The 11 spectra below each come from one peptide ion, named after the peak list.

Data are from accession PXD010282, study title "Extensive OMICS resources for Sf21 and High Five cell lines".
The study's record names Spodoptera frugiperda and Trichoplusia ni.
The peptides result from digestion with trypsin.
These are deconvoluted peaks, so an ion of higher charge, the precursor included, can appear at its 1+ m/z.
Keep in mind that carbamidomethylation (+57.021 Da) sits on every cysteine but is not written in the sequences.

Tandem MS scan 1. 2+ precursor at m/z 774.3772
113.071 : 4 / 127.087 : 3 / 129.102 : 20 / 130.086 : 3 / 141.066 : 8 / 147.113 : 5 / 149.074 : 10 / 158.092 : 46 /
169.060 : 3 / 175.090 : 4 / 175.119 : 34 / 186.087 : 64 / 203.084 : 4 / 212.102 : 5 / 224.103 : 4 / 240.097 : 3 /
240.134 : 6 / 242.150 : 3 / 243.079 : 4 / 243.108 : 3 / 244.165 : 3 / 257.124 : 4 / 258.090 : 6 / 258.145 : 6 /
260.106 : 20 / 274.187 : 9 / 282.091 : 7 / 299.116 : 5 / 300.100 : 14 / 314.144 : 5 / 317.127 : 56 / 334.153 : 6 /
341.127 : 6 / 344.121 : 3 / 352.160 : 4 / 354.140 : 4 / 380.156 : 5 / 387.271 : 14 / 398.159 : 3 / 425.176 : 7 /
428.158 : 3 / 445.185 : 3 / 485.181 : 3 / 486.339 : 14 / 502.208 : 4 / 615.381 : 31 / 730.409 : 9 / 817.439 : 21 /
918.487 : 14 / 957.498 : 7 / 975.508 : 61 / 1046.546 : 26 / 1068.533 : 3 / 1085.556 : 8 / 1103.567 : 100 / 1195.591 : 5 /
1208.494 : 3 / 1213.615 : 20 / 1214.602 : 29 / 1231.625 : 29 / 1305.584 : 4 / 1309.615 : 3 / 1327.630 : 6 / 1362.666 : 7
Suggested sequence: NAMQGAGTSDEVLVR
Reliability: confident
Lower-ranked matches: nothing close
PTMs: none | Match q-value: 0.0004 | Species: Spodoptera frugiperda | Stretches of unproven order: N1-A2
What each peak is:
  158.092 a2
  169.060 b2-NH3
  175.090 int(AM-CO)
  175.119 y1
  186.087 b2
  203.084 int(AM)
  257.124 int(QGA)
  260.106 int(MQ)
  274.187 y2
  299.116 b3-H2O
  300.100 b3-NH3
  314.144 int(QGAG)
  317.127 b3
  387.271 y3
  428.158 b4-NH3
  445.185 b4
  485.181 b5-NH3
  486.339 y4
  502.208 b5
  615.381 y5
  730.409 y6
  817.439 y7
  918.487 y8
  957.498 y9-H2O
  975.508 y9
  1046.546 y10
  1085.556 y11-H2O
  1103.567 y11
  1213.615 y12-H2O
  1214.602 y12-NH3
  1231.625 y12
  1362.666 y13

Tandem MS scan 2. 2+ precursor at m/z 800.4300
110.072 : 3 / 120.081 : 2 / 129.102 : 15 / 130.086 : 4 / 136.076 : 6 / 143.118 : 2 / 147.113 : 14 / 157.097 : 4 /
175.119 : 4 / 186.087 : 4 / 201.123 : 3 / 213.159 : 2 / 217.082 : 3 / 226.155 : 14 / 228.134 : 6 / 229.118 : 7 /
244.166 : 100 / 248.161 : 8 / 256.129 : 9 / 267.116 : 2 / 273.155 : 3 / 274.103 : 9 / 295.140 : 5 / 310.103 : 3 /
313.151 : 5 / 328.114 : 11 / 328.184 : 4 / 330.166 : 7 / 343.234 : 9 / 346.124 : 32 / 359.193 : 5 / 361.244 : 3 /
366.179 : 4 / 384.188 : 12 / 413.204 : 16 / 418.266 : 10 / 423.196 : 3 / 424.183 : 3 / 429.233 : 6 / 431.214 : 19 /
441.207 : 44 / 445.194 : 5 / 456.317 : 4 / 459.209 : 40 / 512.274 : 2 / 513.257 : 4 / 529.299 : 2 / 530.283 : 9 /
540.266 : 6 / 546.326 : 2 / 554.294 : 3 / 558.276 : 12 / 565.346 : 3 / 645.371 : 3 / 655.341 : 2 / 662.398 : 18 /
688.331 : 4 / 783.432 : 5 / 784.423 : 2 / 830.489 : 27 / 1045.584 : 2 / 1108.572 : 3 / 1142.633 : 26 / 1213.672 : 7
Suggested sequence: TDGIAPSQPAPPPPVR
Reliability: confident
Lower-ranked matches: nothing close
PTMs: none | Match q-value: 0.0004 | Species: Spodoptera frugiperda | Stretches of unproven order: T1-D2, S7-Q8, P9-A10, P12-V15
What each peak is:
  175.119 y1
  217.082 b2
  274.103 b3
  565.346 y5
  645.371 y6-NH3
  662.398 y6
  830.489 y8
  1045.584 y10
  1142.633 y11
  1213.672 y12

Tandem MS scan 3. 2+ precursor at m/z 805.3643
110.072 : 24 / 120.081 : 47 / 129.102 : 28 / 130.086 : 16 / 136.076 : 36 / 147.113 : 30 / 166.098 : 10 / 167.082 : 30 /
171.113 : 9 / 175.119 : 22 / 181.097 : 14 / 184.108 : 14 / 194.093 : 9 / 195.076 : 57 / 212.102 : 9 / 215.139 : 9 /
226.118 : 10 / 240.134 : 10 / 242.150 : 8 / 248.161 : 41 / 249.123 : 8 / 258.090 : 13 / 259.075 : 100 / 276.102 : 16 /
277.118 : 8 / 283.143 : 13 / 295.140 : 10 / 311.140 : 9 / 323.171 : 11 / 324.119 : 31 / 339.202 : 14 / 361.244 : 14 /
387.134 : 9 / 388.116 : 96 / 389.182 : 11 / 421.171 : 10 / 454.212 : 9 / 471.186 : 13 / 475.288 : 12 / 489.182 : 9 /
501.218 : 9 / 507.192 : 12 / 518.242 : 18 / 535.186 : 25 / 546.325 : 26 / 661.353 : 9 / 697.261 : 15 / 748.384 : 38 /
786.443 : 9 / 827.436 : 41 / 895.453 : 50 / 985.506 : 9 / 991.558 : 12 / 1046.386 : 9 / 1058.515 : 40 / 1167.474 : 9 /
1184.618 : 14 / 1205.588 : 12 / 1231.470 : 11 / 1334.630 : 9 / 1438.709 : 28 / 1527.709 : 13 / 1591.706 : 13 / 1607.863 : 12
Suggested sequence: QM(ox)EFYFSDANLTK
Reliability: confident
Lower-ranked matches: nothing close
PTMs: oxidation on M2 | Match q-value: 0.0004 | Stretches of unproven order: Q1-M2
What each peak is:
  120.081 imm(F)
  129.102 y1-H2O
  130.086 y1-NH3
  136.076 imm(Y)
  147.113 y1
  212.102 b2-CH4SO
  215.139 int(LT)
  248.161 y2
  249.123 int(EF-CO)
  258.090 b2-H2O
  259.075 b2-NH3
  276.102 b2
  277.118 int(EF)
  283.143 int(FY-CO)
  311.140 int(FY)
  361.244 y3
  387.134 b3-H2O
  388.116 b3-NH3
  421.171 int(FSDA)
  475.288 y4
  535.186 b4-NH3
  546.325 y5
  661.353 y6
  697.261 b5-H2O
  748.384 y7
  895.453 y8
  1046.386 b8-H2O
  1058.515 y9
  1205.588 y10
  1231.470 b10-H2O
  1334.630 y11

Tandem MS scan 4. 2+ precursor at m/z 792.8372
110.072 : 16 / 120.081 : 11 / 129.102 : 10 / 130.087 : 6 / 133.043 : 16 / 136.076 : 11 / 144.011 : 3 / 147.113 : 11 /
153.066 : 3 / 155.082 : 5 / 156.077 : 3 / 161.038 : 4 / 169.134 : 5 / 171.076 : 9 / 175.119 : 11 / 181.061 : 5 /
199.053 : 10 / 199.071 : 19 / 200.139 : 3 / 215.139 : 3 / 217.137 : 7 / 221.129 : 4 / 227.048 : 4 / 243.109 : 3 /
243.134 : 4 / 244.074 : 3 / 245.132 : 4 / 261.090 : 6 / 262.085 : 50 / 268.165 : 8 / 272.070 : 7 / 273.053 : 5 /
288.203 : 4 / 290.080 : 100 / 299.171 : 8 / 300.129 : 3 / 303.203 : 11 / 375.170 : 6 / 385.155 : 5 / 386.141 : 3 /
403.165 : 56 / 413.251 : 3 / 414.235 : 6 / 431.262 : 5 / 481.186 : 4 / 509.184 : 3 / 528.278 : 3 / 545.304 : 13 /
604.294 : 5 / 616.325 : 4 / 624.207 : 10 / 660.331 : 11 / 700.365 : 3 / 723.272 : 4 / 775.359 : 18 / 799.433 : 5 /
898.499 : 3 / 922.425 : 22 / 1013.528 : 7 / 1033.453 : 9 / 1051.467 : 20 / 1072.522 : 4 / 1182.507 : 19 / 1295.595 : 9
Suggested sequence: CELMEFDDNQGVK
Reliability: confident
Lower-ranked matches: nothing close
PTMs: only the fixed ones | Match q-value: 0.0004 | Stretches of unproven order: C1-E2, G11-V12
What each peak is:
  120.081 imm(F)
  129.102 y1-H2O
  130.087 y1-NH3
  133.043 a1
  147.113 y1
  215.139 int(EL-CO)
  217.137 int(LM-CO)
  243.109 int(NQ)
  243.134 int(EL)
  245.132 int(LM)
  261.090 int(ME)
  262.085 a2
  272.070 b2-H2O
  290.080 b2
  300.129 int(NQG)
  303.203 y3
  375.170 a3
  385.155 b3-H2O
  403.165 b3
  413.251 y4-H2O
  414.235 y4-NH3
  431.262 y4
  528.278 y5-NH3
  545.304 y5
  660.331 y6
  775.359 y7
  922.425 y8
  1033.453 y9-H2O
  1051.467 y9
  1182.507 y10
  1295.595 y11

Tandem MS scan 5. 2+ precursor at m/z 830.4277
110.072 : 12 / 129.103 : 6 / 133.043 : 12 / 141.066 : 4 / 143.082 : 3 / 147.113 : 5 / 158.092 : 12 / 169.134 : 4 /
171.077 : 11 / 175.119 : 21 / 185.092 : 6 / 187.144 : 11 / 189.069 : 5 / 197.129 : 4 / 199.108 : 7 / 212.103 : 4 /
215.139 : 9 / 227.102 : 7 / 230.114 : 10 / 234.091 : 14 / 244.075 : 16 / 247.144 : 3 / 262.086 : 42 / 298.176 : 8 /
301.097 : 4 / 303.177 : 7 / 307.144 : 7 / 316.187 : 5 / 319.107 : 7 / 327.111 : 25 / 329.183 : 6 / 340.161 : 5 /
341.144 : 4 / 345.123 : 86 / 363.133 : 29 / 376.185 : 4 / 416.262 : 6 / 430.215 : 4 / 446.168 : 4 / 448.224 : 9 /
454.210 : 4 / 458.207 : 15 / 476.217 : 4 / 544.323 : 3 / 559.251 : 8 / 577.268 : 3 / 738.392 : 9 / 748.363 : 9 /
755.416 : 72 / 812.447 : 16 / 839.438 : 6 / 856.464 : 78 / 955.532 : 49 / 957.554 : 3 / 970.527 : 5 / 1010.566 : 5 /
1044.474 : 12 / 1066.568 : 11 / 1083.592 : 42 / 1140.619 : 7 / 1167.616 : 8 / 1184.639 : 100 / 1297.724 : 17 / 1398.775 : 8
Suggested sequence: CTTITQVTPNQLQR
Reliability: confident
Lower-ranked matches: nothing close
PTMs: only the fixed ones | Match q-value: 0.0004 | Stretches of unproven order: C1-T2, P9-N10
What each peak is:
  133.043 a1
  158.092 y1-NH3
  175.119 y1
  187.144 int(TI-CO)
  197.129 int(TI-H2O)
  199.108 int(TP)
  212.103 int(PN)
  215.139 int(TI)
  230.114 int(TQ)
  234.091 a2
  244.075 b2-H2O
  262.086 b2
  298.176 int(VTP)
  303.177 y2
  316.187 int(TTI)
  329.183 int(TQV)
  340.161 int(PNQ)
  345.123 b3-H2O
  363.133 b3
  416.262 y3
  448.224 a4
  458.207 b4-H2O
  476.217 b4
  544.323 y4
  559.251 b5-H2O
  577.268 b5
  738.392 y6-NH3
  755.416 y6
  839.438 y7-NH3
  856.464 y7
  955.532 y8
  1066.568 y9-NH3
  1083.592 y9
  1167.616 y10-NH3
  1184.639 y10
  1297.724 y11
  1398.775 y12

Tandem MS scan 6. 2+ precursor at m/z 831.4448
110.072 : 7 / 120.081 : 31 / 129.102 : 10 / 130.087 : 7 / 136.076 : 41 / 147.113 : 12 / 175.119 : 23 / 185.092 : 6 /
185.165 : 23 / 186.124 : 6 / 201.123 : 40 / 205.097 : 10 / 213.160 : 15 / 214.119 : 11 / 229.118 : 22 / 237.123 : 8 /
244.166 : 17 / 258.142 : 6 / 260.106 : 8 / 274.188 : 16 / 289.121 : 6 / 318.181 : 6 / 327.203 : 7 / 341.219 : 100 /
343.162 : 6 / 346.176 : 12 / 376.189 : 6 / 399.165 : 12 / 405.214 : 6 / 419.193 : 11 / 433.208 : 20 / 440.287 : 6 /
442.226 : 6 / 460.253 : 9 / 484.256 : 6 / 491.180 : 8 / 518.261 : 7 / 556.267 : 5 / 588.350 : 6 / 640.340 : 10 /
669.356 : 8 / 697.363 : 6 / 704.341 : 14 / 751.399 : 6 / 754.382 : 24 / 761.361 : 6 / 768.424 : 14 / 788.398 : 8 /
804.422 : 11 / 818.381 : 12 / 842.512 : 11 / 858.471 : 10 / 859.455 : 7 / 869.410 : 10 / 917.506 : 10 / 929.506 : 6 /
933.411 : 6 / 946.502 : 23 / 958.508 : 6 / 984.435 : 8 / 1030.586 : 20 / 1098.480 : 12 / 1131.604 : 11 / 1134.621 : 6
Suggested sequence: AMGASTILITDVVQSR
Reliability: fairly confident
Lower-ranked matches: nothing close
PTMs: none | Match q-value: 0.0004 | Stretches of unproven order: A1-G3, A4-I7, T10-D11, V12-S15
What each peak is:
  175.119 y1
  260.106 b3
  588.350 y5
  804.422 y7
  858.471 b9
  917.506 y8
  1030.586 y9

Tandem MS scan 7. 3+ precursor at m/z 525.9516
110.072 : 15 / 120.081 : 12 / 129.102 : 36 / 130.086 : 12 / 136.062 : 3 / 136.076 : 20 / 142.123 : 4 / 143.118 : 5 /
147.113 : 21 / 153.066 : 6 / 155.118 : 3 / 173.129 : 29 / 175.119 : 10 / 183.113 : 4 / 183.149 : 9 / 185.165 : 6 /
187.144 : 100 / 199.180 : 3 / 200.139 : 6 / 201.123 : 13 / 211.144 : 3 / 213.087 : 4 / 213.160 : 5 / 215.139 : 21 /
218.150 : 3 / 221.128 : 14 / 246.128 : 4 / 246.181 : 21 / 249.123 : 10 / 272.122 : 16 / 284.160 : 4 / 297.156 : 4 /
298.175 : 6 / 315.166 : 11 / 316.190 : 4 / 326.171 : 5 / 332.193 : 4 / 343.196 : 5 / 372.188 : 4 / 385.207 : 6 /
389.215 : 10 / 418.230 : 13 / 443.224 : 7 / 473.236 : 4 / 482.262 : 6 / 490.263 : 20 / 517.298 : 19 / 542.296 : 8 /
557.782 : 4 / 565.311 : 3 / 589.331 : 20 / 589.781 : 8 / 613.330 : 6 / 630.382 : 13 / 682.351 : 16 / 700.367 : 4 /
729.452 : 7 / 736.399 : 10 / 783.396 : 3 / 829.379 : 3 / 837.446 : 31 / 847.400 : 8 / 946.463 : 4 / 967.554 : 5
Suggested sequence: KANEVASM(ox)VLVGDVK
Reliability: confident
Lower-ranked matches: nothing close
PTMs: oxidation on M8 | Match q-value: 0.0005 | Stretches of unproven order: K1-A2, N3-E4, G12-D13
What each peak is:
  129.102 y1-H2O
  130.086 y1-NH3
  147.113 y1
  183.113 b2-NH3
  200.139 b2
  246.181 y2
  272.122 int(VGD)
  297.156 b3-NH3
  343.196 y3-H2O
  385.207 int(LVGD)
  418.230 y4
  443.224 b4
  482.262 y9^2
  517.298 y5
  542.296 b5
  613.330 b6
  630.382 y6
  682.351 b7-H2O
  700.367 b7
  729.452 y7
  783.396 b8-CH4SO
  829.379 b8-H2O
  847.400 b8
  946.463 b9

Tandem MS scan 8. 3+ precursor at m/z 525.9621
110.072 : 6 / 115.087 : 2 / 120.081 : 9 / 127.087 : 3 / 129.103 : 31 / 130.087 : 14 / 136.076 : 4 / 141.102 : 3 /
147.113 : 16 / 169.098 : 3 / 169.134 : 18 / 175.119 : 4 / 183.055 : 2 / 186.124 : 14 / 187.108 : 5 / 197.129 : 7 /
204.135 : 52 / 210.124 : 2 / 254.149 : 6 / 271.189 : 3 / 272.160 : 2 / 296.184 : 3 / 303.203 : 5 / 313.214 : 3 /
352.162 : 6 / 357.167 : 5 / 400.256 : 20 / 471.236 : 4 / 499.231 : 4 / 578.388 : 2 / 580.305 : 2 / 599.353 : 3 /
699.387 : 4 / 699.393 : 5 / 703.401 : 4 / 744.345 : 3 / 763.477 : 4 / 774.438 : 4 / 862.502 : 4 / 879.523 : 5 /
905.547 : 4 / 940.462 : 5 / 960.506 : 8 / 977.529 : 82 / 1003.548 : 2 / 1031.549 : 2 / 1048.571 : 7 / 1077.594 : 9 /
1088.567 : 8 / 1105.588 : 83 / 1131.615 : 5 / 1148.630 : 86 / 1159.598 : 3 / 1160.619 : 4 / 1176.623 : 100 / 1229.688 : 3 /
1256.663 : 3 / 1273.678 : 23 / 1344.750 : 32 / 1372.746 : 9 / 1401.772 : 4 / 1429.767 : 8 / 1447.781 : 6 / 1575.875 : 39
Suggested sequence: RRPPVGGAADAGAPVGK
Reliability: confident
Lower-ranked matches: nothing close
PTMs: none | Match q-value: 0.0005 | Stretches of unproven order: R1-A9
What each peak is:
  129.103 y1-H2O
  130.087 y1-NH3
  141.102 int(AP-CO)
  147.113 y1
  169.098 int(AP)
  169.134 int(PV-CO)
  186.124 y2-H2O
  187.108 y2-NH3
  197.129 int(PV)
  204.135 y2
  254.149 int(PVG)
  296.184 b2-NH3
  303.203 y3
  400.256 y4
  580.305 b13-NH3^2
  599.353 y7
  703.401 b7-NH3
  774.438 b8-NH3
  862.502 b9
  960.506 b10-NH3
  977.529 b10
  1031.549 b11-NH3
  1048.571 b11
  1077.594 a12
  1088.567 b12-NH3
  1105.588 b12
  1148.630 a13
  1159.598 b13-NH3
  1176.623 b13
  1273.678 b14
  1344.750 a15
  1372.746 b15
  1401.772 y16-H2O
  1429.767 b16
  1575.875 prec

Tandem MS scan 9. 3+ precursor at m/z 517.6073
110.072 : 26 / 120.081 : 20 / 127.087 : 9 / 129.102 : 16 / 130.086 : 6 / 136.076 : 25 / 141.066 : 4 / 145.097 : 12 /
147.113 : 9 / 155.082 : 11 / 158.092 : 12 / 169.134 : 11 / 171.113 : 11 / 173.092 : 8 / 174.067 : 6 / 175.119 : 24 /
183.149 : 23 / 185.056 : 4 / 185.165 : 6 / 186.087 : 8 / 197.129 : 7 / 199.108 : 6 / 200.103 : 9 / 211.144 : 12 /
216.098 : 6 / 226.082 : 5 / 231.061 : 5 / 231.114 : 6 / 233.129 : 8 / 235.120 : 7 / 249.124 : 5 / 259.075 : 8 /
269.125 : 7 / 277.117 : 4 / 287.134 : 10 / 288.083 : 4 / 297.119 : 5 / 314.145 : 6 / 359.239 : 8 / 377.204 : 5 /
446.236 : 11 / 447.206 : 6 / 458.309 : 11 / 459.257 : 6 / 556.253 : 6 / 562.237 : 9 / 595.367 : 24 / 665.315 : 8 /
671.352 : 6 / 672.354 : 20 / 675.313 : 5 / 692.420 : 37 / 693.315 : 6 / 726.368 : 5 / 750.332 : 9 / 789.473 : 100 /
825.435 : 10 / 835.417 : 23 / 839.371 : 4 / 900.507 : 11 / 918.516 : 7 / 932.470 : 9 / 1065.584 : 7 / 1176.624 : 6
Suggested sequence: ATNAQFEPPHVLAR
Reliability: confident
Lower-ranked matches: nothing close
PTMs: none | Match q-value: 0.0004 | Species: Spodoptera frugiperda | Stretches of unproven order: A1-T2, A4-Q5, L12-A13
What each peak is:
  110.072 imm(H)
  120.081 imm(F)
  145.097 a2
  155.082 b2-H2O
  158.092 y1-NH3
  173.092 b2
  175.119 y1
  186.087 int(NA)
  200.103 int(AQ)
  216.098 int(TN)
  235.120 int(PH)
  249.124 int(FE-CO)
  269.125 b3-H2O
  277.117 int(FE)
  287.134 b3
  314.145 int(NAQ)
  359.239 y3
  458.309 y4
  595.367 y5
  692.420 y6
  789.473 y7
  900.507 y8-H2O
  918.516 y8
  1065.584 y9
  1176.624 y10-NH3

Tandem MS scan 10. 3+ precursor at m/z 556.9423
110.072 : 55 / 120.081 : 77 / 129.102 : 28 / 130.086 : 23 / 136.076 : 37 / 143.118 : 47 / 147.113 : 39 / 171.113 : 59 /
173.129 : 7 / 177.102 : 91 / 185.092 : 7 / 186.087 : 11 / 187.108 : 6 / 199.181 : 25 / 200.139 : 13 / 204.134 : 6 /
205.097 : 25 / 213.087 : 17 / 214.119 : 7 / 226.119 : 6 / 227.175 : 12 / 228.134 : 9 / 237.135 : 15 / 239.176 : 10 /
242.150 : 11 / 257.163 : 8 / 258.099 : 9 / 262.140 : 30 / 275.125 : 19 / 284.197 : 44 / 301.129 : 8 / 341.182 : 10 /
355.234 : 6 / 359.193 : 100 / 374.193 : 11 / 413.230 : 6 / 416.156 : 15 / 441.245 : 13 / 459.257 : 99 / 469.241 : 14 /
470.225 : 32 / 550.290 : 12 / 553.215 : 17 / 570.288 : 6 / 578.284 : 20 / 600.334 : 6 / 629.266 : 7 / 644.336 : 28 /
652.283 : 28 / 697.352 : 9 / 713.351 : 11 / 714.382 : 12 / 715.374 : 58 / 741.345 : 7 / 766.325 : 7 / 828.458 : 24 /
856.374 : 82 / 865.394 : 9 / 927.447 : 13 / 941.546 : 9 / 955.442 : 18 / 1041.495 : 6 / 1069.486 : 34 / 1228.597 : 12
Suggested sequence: GFVHHYDVNIQPDK
Reliability: confident
Lower-ranked matches: nothing close
PTMs: none | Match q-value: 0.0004 | Stretches of unproven order: G1-F2, V3-H4, I10-Q11
What each peak is:
  110.072 imm(H)
  120.081 imm(F)
  129.102 y1-H2O
  130.086 y1-NH3
  136.076 imm(Y)
  147.113 y1
  177.102 a2
  185.092 int(PD-CO)
  200.139 int(NI-CO)
  205.097 b2
  213.087 int(PD)
  214.119 int(VN)
  226.119 int(QP)
  228.134 int(NI)
  237.135 int(VH)
  242.150 int(IQ)
  262.140 y2
  275.125 int(HH)
  301.129 int(HY)
  341.182 y3-H2O
  359.193 y3
  374.193 int(VHH)
  416.156 int(HYD)
  469.241 y4-H2O
  470.225 y4-NH3
  550.290 a5
  553.215 int(HHYD)
  578.284 b5
  600.334 y5
  697.352 y6-NH3
  713.351 a6
  714.382 y6
  741.345 b6
  856.374 b7
  927.447 a8
  955.442 b8
  1041.495 a9
  1069.486 b9
  1228.597 y10

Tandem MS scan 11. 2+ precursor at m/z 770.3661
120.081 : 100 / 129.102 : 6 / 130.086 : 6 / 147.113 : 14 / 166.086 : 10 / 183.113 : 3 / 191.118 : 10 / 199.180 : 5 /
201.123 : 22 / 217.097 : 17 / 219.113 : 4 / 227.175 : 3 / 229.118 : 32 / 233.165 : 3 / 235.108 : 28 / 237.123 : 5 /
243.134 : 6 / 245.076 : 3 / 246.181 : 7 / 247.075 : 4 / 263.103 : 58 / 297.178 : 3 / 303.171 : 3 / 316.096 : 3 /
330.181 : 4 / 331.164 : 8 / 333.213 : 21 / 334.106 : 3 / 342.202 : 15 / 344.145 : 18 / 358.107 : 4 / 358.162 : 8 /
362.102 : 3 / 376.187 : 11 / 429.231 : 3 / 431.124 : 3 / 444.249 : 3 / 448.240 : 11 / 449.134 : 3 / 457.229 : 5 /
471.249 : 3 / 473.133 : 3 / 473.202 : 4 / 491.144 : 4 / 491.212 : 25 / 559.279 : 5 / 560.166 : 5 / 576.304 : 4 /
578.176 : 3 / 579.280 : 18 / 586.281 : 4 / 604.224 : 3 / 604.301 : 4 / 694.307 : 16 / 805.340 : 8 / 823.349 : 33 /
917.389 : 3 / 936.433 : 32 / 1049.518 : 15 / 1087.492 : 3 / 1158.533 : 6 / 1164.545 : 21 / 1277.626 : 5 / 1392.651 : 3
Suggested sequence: FDIDLIEDMDSVK
Reliability: confident
Lower-ranked matches: nothing close
PTMs: none | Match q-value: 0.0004 | Stretches of unproven order: none
What each peak is:
  120.081 imm(F)
  129.102 y1-H2O
  130.086 y1-NH3
  147.113 y1
  199.180 int(LI-CO)
  201.123 int(DI-CO)
  227.175 int(LI)
  229.118 int(DI)
  235.108 a2
  243.134 int(IE)
  245.076 int(ED)
  246.181 y2
  247.075 int(DM)
  263.103 b2
  316.096 int(MDS-H2O)
  333.213 y3
  334.106 int(MDS)
  342.202 int(IDL)
  344.145 int(DID)
  358.162 int(IED)
  362.102 int(DMD)
  376.187 b3
  448.240 y4
  449.134 int(DMDS)
  457.229 int(DIDL)
  473.202 b4-H2O
  491.144 int(EDMD)
  491.212 b4
  576.304 a5
  579.280 y5
  586.281 b5-H2O
  604.301 b5
  694.307 y6
  805.340 y7-H2O
  823.349 y7
  936.433 y8
  1049.518 y9
  1164.545 y10
  1277.626 y11
  1392.651 y12